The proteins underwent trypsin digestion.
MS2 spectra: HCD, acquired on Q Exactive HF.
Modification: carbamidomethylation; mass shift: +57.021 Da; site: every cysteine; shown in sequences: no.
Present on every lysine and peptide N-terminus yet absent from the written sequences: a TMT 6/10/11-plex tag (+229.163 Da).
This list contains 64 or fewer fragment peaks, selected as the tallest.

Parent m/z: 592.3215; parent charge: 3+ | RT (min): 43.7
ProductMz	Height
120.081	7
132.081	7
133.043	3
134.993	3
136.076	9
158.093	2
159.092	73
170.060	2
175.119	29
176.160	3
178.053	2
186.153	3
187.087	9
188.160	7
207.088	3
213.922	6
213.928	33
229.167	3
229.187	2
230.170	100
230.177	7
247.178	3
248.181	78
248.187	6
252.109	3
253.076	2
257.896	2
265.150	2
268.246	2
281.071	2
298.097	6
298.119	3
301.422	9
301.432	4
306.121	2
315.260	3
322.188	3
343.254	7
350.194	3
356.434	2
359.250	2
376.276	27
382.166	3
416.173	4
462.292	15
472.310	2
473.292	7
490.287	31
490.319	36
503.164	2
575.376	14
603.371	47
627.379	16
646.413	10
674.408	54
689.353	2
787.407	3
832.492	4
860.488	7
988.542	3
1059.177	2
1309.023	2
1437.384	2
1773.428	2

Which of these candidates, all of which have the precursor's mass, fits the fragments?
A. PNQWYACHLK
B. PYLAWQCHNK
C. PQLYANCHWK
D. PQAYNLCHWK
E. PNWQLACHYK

Which one? B, PYLAWQCHNK. b and y ions that find a matching peak: 1 for A, 9 for B, 1 for C, 1 for D and 1 for E.

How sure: confident, 99%
Peak identities:
mz,ion
133.043,imm C(cam)
136.076,imm Y
159.092,imm W
230.170,intact tag
252.109,internal-HN
298.097,internal-CH
359.250,y1-NH3
376.276,y1
462.292,a2
472.310,y2-H2O
473.292,y2-NH3
490.287,b2
490.319,y2
575.376,a3
603.371,b3
627.379,y3
646.413,a4
674.408,b4
787.407,y4
832.492,a5
860.488,b5
988.542,b6